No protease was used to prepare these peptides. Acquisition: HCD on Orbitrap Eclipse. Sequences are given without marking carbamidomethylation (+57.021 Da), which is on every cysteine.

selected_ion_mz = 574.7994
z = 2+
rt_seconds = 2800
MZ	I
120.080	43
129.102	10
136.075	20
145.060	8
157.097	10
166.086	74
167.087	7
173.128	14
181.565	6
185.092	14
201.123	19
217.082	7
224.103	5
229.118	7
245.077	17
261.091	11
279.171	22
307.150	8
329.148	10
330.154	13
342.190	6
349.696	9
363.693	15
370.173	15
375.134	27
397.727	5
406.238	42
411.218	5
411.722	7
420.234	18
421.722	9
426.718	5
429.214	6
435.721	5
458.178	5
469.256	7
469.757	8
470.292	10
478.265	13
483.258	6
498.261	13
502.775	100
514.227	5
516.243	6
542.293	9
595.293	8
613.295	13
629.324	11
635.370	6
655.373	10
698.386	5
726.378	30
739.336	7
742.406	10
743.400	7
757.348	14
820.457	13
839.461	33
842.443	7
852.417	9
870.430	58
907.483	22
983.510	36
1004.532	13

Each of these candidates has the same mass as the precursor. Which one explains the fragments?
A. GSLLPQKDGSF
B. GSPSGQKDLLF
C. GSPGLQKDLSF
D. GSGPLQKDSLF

B
The matched b and y ions number 7 for A, 14 for B, 6 for C and 8 for D.

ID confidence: 0.99
Fragment ions: 120.080 = imm(F), 145.060 = b2, 157.097 = int SP-CO, 166.086 = y1, 167.087 = y1 isotope, 185.092 = int SP, 201.123 = int DL-CO, 224.103 = b3-H2O, 229.118 = int DL, 279.171 = y2, 329.148 = b4, 370.173 = b8-H2O++, 426.718 = b9-H2O++, 435.721 = b9++, 483.258 = b10-H2O++, 502.775 = y9++, 514.227 = b6, 613.295 = int PSGQKD, 635.370 = y5, 739.336 = b8-H2O, 757.348 = b8, 820.457 = y7, 852.417 = b9-H2O, 870.430 = b9, 907.483 = y8, 983.510 = b10, 1004.532 = y9